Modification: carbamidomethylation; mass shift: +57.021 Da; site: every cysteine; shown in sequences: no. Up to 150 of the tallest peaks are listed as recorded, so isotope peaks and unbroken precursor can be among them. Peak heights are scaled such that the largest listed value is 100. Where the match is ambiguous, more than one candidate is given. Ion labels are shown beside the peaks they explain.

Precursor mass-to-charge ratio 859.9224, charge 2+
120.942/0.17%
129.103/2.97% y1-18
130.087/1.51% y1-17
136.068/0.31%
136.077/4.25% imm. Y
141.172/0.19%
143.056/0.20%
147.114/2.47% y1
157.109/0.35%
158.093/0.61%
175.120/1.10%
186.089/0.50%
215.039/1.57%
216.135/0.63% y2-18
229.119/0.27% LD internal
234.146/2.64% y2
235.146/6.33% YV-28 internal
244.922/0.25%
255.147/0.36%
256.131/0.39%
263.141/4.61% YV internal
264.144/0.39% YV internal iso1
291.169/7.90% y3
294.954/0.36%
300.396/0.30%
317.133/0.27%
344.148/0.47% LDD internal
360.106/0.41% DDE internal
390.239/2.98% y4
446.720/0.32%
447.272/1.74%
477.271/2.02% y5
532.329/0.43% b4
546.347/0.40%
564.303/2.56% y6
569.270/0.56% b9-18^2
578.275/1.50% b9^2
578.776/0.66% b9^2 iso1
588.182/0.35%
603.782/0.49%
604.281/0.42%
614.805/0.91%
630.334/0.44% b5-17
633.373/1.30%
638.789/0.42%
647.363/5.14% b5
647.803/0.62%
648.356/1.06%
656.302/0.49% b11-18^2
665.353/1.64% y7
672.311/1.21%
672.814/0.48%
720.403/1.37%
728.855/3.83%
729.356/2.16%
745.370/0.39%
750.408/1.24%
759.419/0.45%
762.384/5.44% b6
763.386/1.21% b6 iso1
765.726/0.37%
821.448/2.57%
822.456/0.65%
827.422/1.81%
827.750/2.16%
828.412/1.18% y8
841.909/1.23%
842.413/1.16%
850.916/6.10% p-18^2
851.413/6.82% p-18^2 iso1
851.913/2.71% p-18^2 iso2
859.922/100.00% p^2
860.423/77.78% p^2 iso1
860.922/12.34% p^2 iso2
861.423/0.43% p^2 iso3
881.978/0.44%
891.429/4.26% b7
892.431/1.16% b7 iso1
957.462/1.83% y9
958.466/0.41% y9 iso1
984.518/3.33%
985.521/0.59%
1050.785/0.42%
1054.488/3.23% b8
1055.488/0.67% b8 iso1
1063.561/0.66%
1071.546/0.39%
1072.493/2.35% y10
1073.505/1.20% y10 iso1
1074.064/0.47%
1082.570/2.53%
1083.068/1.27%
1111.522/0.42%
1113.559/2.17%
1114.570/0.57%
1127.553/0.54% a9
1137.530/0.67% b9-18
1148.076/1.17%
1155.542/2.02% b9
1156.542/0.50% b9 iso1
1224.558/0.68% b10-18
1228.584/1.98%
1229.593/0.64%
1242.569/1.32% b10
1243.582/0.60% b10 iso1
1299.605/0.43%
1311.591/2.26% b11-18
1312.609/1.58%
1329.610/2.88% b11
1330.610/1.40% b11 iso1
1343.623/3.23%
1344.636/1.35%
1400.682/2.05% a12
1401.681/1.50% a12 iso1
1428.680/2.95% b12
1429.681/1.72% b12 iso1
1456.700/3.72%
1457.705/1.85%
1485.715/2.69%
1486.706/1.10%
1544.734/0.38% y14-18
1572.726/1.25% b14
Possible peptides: {"RYVLDDEYTSSVGSK": "99%"}
Mods: none; Theoretical neutral mass: 1717.8159 Da; Mass error: +8.3 ppm; Backbone bonds with an ion: 11 of 14

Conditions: The sample was taken from Homo sapiens. Peptides were fragmented with HCD.